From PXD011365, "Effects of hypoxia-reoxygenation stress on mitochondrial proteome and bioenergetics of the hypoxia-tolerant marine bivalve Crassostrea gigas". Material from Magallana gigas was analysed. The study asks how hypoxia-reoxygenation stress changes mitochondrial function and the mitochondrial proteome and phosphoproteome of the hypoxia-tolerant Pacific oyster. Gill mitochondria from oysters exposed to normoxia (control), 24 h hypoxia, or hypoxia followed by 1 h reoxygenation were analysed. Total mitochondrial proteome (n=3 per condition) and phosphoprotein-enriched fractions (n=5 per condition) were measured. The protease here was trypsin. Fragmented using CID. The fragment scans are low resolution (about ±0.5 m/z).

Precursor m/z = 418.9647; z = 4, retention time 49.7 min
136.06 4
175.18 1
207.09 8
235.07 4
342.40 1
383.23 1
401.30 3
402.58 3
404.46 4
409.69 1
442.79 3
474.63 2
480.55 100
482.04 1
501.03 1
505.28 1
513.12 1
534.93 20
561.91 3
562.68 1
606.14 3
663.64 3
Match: AYLDADKAKDYFPR
Posterior probability: 0.90
Modifications: none; Formula: C77H113N19O23; Theoretical neutral mass: 1671.8257 Da
Interpreted peaks: [(480.55, "y12+++"), (534.93, "y13+++"), (207.09, "a2"), (235.07, "b2"), (136.06, "immonium Y"), (442.79, "y11+++"), (663.64, "y11++"), (606.14, "y10++"), (401.30, "y3-H2O")]